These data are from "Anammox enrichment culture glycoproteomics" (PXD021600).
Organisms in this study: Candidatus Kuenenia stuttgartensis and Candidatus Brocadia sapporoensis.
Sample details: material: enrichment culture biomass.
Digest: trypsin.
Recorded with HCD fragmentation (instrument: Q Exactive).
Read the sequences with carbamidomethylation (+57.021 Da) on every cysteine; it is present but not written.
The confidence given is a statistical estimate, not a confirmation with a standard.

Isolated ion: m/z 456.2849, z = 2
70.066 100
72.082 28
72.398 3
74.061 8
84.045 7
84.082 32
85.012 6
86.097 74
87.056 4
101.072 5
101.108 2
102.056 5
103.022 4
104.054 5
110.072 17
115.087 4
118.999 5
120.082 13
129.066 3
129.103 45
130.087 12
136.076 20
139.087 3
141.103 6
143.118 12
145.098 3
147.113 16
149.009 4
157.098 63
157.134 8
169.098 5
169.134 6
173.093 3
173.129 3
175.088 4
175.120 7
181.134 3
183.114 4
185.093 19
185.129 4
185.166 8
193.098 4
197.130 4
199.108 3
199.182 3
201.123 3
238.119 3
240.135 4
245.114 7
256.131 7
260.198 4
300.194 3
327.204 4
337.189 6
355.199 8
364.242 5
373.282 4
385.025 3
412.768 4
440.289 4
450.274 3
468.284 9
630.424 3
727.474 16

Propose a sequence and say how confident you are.
SPPASVLLK
How sure: very high

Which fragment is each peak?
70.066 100 Imm-P
72.082 28 Imm-V
72.398 3 none
74.061 8 none
84.045 7 none
84.082 32 Imm-K-NH3
85.012 6 none
86.097 74 Imm-L/I
87.056 4 none
101.072 5 none
101.108 2 Imm-K
102.056 5 none
103.022 4 none
104.054 5 none
110.072 17 none
115.087 4 none
118.999 5 none
120.082 13 none
129.066 3 none
129.103 45 y1-H2O
130.087 12 y1-NH3
136.076 20 none
139.087 3 none
141.103 6 int PA-CO
143.118 12 none
145.098 3 none
147.113 16 y1
149.009 4 none
157.098 63 a2
157.134 8 none
169.098 5 int PA
169.134 6 none
173.093 3 none
173.129 3 none
175.088 4 none
175.120 7 none
181.134 3 none
183.114 4 none
185.093 19 b2
185.129 4 none
185.166 8 none
193.098 4 none
197.130 4 none
199.108 3 none
199.182 3 none
201.123 3 none
238.119 3 int PAS-H2O
240.135 4 none
245.114 7 none
256.131 7 int PAS
260.198 4 y2
300.194 3 int SVL
327.204 4 none
337.189 6 none
355.199 8 int PASV
364.242 5 y7++
373.282 4 y3
385.025 3 none
412.768 4 y8++
440.289 4 none
450.274 3 none
468.284 9 int PASVL
630.424 3 y6
727.474 16 y7

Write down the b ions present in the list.
b2.